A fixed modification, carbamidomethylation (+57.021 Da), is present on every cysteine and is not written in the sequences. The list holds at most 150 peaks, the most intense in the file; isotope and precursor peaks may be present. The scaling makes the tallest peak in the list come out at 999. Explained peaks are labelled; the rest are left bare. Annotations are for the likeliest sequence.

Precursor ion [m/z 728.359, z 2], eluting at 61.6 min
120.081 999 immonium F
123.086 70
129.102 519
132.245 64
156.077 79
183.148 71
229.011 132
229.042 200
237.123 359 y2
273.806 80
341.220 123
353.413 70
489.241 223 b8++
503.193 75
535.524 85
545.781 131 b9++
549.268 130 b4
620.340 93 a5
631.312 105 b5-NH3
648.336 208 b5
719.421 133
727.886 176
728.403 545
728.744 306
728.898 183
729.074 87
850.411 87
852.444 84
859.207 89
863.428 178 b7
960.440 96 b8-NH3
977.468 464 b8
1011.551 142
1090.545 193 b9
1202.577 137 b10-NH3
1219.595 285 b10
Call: KYQEVTNNLEFA
How sure: near certain, 99%
Mods: none; Calculated monoisotopic mass: 1454.7042 Da; Share of listed intensity explained: 51%; Protein: Caprin-1 (CAPRIN1, Q14444); Species: Homo sapiens; Neutral mass: 1454.703 Da; Residues whose order the peaks leave open: K1-E4, T6-N7, F11-A12

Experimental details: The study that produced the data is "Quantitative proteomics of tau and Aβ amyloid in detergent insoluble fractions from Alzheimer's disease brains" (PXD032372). The sample was prepared from Homo sapiens. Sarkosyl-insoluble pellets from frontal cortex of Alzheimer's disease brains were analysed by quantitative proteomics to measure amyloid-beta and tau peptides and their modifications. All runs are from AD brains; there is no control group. Sample conditions: material: frontal cortex; clinical group: Alzheimer's disease. The enzyme used for digestion was Lys-N. Spectra were recorded on Orbitrap Eclipse using HCD fragmentation.